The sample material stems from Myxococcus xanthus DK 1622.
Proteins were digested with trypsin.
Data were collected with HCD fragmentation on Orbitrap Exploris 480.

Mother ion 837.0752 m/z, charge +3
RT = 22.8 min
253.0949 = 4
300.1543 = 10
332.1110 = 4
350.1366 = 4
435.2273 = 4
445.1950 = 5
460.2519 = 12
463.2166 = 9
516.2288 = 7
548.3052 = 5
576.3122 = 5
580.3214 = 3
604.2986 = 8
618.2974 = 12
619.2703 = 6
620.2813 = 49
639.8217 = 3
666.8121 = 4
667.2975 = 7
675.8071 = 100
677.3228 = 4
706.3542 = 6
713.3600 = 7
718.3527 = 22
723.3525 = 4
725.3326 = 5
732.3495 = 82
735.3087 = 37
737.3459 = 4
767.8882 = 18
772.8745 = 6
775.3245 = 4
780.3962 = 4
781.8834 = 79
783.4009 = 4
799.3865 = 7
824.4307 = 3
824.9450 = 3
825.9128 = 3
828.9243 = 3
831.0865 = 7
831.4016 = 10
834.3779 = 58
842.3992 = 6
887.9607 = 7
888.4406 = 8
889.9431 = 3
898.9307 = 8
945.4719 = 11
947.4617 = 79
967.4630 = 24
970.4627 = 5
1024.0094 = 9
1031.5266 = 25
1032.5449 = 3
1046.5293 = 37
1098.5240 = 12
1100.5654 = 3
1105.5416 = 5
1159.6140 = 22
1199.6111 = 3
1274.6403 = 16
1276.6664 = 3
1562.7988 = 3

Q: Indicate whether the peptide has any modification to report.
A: The answer is yes: carbamidomethylation on C17.

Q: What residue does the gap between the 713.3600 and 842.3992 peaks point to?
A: Peak-to-peak difference 129.0392; matches glutamate (E), residue mass 129.0426.

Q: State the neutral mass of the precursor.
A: A neutral mass of 2508.204 Da follows from (m/z − 1.00728) × 3.

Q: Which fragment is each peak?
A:
460.2519 y4
620.2813 y5 +C(+57.02)
735.3087 y6 +D
834.3779 y7 +V
947.4617 y8 +I
1046.5293 y9 +V
1159.6140 y10 +L
1274.6403 y11 +D
706.3542 y12(2+) +H
898.9307 y15(2+) +EQQ
967.4630 y16(2+) +H
1024.0094 y17(2+) +L
1105.5416 y18(2+) +Y
799.3865 y20(3+) +GE
300.1543 b3 +LGE
463.2166 b4 +Y
713.3600 b6 +LH
842.3992 b7 +E
970.4627 b8 +Q
1098.5240 b9 +Q
618.2974 b10(2+) +H
675.8071 b11(2+) +D
732.3495 b12(2+) +L
781.8834 b13(2+) +V
887.9607 b15(2+) +IV
945.4719 b16(2+) +D
667.2975 b11-NH3(2+)
772.8745 b13-H2O(2+)
435.2273 a4
831.4016 p-NH3(3+)
253.0949 int(HD)
350.1366 int(GEY)

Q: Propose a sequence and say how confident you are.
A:
1. LGEYLHEQQHDLVIVDC(+57.02)PSTR	99%